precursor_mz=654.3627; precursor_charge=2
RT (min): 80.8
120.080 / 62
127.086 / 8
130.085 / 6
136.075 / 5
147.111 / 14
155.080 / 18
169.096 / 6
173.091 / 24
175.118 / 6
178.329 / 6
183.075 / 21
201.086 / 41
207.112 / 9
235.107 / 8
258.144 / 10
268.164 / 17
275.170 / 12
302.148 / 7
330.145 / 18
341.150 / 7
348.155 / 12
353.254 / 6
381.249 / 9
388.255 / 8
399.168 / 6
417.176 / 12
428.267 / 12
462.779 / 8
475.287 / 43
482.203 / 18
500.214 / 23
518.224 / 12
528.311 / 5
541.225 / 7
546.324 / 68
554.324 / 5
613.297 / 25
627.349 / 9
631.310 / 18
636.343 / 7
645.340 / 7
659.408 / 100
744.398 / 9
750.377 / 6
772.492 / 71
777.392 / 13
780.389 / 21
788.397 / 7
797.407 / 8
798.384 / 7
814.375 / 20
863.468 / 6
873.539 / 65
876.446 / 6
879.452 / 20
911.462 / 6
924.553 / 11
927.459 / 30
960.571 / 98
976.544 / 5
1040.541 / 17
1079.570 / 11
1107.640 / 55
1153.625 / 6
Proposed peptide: EAFSTLLASLQK
Conf.: confident
Theoretical neutral mass: 1306.7133 Da; Bonds covered: 10 of 11; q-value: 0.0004; Protein: Dynein heavy chain, cytoplasmic (FGENESH: predicted gene_1.107, A0A0K3CAS4); Residues: 922-933; Organism: Rhodotorula toruloides; Residues whose order the peaks leave open: E1-A2
Labelled peaks: [(147.111, "y1"), (275.170, "y2"), (388.255, "y3"), (475.287, "y4"), (546.324, "y5"), (659.408, "y6"), (772.492, "y7"), (873.539, "y8"), (960.571, "y9"), (1107.640, "y10"), (554.324, "y10++"), (201.086, "b2"), (348.155, "b3"), (130.085, "y1-NH3"), (258.144, "y2-NH3"), (528.311, "y5-H2O"), (428.267, "y8-H2O++"), (183.075, "b2-H2O"), (330.145, "b3-H2O"), (417.176, "b4-H2O"), (518.224, "b5-H2O"), (631.310, "b6-H2O"), (744.398, "b7-H2O"), (173.091, "a2"), (207.112, "int FS-CO"), (235.107, "int FS"), (120.080, "imm F")]
Probable co-eluting peptide: GPLLLEM(ox)VTYR [z=2] - b2 155.080, y1 175.118, b3 268.164, b4 381.249, y6 814.375, y7 927.459, y8 1040.541, y9 1153.625

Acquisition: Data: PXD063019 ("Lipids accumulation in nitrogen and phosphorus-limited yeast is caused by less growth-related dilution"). Species listed for the study: Yarrowia lipolytica and Rhodotorula toruloides. Recorded for this sample: strain: IFO0880; material: cells; method: label-free data-dependent acquisition, Orbitrap Fusion Lumos. enzyme=trypsin. Fragmentation = HCD.